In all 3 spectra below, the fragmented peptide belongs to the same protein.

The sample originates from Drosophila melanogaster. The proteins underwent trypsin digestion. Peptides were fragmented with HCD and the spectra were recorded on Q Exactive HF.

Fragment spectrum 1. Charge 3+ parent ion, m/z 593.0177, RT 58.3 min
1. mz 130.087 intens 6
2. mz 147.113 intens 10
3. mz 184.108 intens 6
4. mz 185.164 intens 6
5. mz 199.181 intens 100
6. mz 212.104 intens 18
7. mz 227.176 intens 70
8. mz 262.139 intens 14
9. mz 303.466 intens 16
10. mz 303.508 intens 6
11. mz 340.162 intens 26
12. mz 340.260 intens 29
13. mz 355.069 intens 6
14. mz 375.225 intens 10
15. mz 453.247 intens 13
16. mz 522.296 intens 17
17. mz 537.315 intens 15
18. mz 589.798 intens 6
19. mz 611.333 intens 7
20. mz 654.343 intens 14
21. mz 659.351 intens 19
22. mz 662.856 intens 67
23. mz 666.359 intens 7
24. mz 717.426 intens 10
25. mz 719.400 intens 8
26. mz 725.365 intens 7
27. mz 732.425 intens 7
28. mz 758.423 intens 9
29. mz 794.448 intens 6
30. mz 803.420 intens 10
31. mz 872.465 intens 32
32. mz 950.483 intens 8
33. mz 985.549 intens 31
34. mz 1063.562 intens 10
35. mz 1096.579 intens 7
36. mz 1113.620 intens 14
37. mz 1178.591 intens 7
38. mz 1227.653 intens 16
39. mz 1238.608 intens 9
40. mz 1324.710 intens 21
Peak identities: 147.113 is y(1) +K; 262.139 is y(2) +D; 375.225 is y(3) +I; 522.296 is y(4) +F; 659.351 is y(5) +H; 758.423 is y(6) +V; 872.465 is y(7) +N; 985.549 is y(8) +I; 1227.653 is y(10) +NQ; 1324.710 is y(11) +P; 662.856 is y(11)(2+); 719.400 is y(12)(2+) +L; 227.176 is b(2) +LI; 340.260 is b(3) +L; 130.087 is y(1)-17; 1096.579 is y(9)-17; 654.343 is y(11)-17(2+); 199.181 is a(2); 184.108 is internal PN-28; 212.104 is internal PN; 340.162 is internal PNQ; 453.247 is internal LPNQ; 666.359 is internal PNQINV
Hits:
#1 LILLPNQINVHFIDK (99%)

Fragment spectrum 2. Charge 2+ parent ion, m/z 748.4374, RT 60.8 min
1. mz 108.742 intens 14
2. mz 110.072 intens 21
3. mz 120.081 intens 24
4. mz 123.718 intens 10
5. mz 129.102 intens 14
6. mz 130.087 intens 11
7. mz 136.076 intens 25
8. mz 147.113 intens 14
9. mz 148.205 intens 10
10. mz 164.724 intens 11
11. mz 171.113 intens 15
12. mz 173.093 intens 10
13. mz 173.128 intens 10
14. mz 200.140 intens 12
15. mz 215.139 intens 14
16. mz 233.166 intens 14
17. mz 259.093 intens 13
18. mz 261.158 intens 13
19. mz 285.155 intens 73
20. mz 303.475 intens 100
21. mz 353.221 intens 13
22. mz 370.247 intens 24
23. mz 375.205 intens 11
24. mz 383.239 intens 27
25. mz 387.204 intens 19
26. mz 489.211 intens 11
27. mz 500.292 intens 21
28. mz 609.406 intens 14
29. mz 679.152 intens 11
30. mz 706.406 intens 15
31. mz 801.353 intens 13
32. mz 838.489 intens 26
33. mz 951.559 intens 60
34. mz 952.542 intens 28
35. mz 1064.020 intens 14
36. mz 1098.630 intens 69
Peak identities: 147.113 is y(1) +K; 383.239 is y(3) +HV; 609.406 is y(5) +LL; 951.559 is y(8) +LND; 1098.630 is y(9) +F; 171.113 is b(2) +LG; 285.155 is b(3) +N; 129.102 is y(1)-18; 130.087 is y(1)-17; 233.166 is internal LF-28; 261.158 is internal LF; 375.205 is internal NLF; 110.072 is immonium H; 120.081 is immonium F
Hits:
#1 LGNLFLNDLLHVK (99%)

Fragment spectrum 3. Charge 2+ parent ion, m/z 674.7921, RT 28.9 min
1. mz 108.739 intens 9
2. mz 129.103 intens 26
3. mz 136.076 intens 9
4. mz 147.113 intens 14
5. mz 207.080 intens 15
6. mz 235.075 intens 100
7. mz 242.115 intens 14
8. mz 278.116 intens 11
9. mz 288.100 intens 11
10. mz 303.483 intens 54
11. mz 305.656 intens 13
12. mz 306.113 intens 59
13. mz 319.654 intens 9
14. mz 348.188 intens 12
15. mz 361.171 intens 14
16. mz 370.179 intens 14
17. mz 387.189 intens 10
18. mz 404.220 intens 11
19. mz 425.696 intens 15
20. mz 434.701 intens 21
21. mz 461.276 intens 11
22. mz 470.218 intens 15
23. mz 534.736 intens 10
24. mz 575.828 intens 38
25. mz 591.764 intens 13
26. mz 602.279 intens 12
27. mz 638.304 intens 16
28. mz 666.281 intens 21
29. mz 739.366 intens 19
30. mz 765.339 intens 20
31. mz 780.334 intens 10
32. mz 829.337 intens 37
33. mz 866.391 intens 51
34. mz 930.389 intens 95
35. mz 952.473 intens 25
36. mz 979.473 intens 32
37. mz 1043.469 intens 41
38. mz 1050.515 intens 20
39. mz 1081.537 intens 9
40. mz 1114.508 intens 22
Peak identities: 147.113 is y(1) +K; 404.220 is y(3) +QE; 666.281 is y(5) +M(ox)D; 829.337 is y(6) +Y; 930.389 is y(7) +T; 1043.469 is y(8) +I; 1114.508 is y(9) +A; 235.075 is b(2) +M(ox)S; 306.113 is b(3) +A; 129.103 is y(1)-18; 387.189 is y(3)-17; 602.279 is y(5)-64; 765.339 is y(6)-64; 866.391 is y(7)-64; 979.473 is y(8)-64; 1050.515 is y(9)-64; 242.115 is b(3)-64; 288.100 is b(3)-18; 207.080 is a(2); 278.116 is a(3); 136.076 is immonium Y
Hits:
#1 M(ox)SAITYM(ox)DQEK (99%)
Looks chimeric with: GTRGEHTEAEGGVYDISNK, charge 3, m/z 673.98; its peaks: 348.188 is y(3); 461.276 is y(4); 638.304 is b(6); 739.366 is y(6); 952.473 is y(9)

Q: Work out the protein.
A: Serine/threonine-protein kinase polo (polo, P52304).

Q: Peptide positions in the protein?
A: LGNLFLNDLLHVK (151-163), LILLPNQINVHFIDK (423-437), MSAITYMDQEK (527-537).

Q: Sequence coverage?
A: 39 of 576 amino acid residues (7%).